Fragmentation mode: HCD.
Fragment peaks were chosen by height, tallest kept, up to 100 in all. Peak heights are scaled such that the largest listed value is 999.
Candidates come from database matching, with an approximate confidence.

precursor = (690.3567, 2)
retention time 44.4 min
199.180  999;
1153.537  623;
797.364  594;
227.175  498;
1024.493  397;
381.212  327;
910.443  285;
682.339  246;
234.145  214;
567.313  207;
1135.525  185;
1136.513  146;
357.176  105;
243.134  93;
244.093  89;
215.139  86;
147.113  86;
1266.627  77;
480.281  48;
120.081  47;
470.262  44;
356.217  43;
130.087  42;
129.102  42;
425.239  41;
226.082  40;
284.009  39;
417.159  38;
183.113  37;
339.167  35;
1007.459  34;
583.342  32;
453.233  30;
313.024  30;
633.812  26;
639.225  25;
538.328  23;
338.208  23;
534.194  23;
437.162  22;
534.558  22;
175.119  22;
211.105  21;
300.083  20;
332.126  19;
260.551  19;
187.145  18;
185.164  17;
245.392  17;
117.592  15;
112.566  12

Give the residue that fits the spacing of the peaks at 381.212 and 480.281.
Difference 99.069, in line with valine (V) (residue mass 99.068).

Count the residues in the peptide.
Number of residues: 12.

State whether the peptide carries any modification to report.
Negative.

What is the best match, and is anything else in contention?
LLENLDDSVFSK [firm]

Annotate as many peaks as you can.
{"147.113": "y(1)", "234.145": "y(2)", "381.212": "y(3)", "480.281": "y(4)", "567.313": "y(5)", "682.339": "y(6)", "797.364": "y(7)", "910.443": "y(8)", "1024.493": "y(9)", "1153.537": "y(10)", "1266.627": "y(11)", "633.812": "y(11)++", "227.175": "b(2)", "356.217": "b(3)", "470.262": "b(4)", "583.342": "b(5)", "129.102": "y(1)-H2O", "130.087": "y(1)-NH3", "1007.459": "y(9)-NH3", "1135.525": "y(10)-H2O", "1136.513": "y(10)-NH3", "338.208": "b(3)-H2O", "453.233": "b(4)-NH3", "199.180": "a(2)", "215.139": "internal LE-CO", "226.082": "internal EN-H2O", "243.134": "internal LE", "244.093": "internal EN", "339.167": "internal LEN-H2O", "357.176": "internal LEN", "417.159": "internal DDSV", "120.081": "Imm-F"}

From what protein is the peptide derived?
Male-specific lethal 1 homolog (MSL1, Q68DK7), residues 494 to 505.

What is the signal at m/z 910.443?
m/z 910.443 is due to y(8), that is, the last 8 residues (LDDSVFSK), charge 1+.

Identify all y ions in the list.
y1, y2, y3, y4, y5, y6, y7, y8, y9, y10 and y11.

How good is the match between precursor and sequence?
From the calculated m/z, 690.3563, an error of +0.6 ppm follows.